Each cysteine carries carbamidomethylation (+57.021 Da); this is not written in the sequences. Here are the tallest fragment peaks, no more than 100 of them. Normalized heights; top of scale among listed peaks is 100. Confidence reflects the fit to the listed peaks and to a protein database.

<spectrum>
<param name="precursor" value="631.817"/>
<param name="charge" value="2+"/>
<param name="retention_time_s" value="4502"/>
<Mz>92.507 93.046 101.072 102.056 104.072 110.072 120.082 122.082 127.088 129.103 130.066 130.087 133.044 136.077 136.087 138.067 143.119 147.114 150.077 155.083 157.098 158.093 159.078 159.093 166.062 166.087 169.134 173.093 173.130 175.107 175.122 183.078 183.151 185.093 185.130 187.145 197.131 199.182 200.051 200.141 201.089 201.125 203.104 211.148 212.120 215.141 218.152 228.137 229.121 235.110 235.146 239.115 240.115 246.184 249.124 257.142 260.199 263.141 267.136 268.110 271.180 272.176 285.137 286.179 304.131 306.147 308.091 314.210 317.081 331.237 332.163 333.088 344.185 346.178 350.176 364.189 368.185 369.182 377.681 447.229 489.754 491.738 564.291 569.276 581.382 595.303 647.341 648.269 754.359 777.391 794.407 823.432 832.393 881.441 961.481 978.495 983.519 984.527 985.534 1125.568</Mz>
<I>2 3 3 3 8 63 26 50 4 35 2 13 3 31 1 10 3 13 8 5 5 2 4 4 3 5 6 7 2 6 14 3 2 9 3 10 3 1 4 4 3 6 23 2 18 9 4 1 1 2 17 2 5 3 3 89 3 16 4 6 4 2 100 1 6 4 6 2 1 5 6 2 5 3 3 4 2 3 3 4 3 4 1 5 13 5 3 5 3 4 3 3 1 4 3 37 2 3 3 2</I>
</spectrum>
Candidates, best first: {"HFPSFSNDLAK": "99%"}
Modifications: none
Calculated monoisotopic mass: 1261.6091 Da
Explained intensity: 51%
Bonds covered: 8 of 10
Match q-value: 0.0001
Precursor neutral mass: 1261.619 Da
Residues whose order the peaks leave open: S6-D8
Peaks accounted for: 147.114 y1 | 218.152 y2 | 331.237 y3 | 647.341 y6 | 794.407 y7 | 881.441 y8 | 978.495 y9 | 489.754 y9^2+ | 1125.568 y10 | 285.137 b2 | 129.103 y1-H2O | 130.087 y1-NH3 | 200.141 y2-H2O | 201.125 y2-NH3 | 314.210 y3-NH3 | 777.391 y7-NH3 | 257.142 a2 | 157.098 int(PS-CO) | 185.093 int(PS) | 185.130 int(LA) | 229.121 int(DL) | 235.110 int(SF) | 332.163 int(FPS) | 648.269 int(PSFSND) | 110.072 imm(H) | 120.082 imm(F)

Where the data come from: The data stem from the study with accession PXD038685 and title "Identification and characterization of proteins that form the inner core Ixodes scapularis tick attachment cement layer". Species in the dataset: Ixodes scapularis and Oryctolagus cuniculus. Experimental condition: extract: urea protein extract, trypsin digest. Proteins were subjected to digestion with trypsin. Acquisition instrument: Q Exactive HF.